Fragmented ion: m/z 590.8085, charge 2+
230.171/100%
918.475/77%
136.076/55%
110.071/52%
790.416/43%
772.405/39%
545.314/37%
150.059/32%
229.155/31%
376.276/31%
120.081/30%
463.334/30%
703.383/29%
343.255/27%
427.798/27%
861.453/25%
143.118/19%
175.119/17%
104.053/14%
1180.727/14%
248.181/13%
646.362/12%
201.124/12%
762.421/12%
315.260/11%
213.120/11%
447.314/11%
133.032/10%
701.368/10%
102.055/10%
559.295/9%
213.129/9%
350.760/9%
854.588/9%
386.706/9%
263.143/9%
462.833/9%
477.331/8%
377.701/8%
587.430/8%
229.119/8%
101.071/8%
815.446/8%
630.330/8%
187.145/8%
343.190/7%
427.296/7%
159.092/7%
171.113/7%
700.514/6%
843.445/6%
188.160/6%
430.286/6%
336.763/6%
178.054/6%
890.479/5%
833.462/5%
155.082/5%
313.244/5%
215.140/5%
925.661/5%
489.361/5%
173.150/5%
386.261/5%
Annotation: 104.053 = imm M; 150.059 = y1; 230.171 = intact tag; 263.143 = y2; 315.260 = a1; 343.255 = b1; 430.286 = b2; 545.314 = b3; 646.362 = b4; 703.383 = b5; 762.421 = a6; 772.405 = b6-H2O; 790.416 = b6; 833.462 = a7; 843.445 = b7-H2O; 861.453 = b7; 890.479 = a8; 918.475 = b8
Assignment: (tmt)-ISDTGSAGLM
Certainty: 0.99
Other candidates: none found
Mods: a TMT 6/10/11-plex tag on the N-terminus; Calculated monoisotopic mass: 1179.6008 Da; Precursor error: +1.4 ppm; Cleavages seen: 9 of 9; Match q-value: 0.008; Protein's organism: Homo sapiens; Termini: one end was not made by the enzyme

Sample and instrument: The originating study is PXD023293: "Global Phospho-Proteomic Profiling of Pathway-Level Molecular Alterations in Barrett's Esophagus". Material from Homo sapiens was analysed. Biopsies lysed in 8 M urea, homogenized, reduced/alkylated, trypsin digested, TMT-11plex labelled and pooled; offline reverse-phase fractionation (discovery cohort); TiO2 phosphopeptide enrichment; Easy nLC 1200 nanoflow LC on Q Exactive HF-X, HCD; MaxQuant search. Recorded for this sample: material: esophageal biopsy; multiplexed: Barrett's esophagus, paired adjacent normal and non-Barrett's control biopsies. Protein cleavage by trypsin. MS/MS acquired on Q Exactive HF-X. Processing: isotope clusters collapsed and converted to charge 1; other peaks left as measured.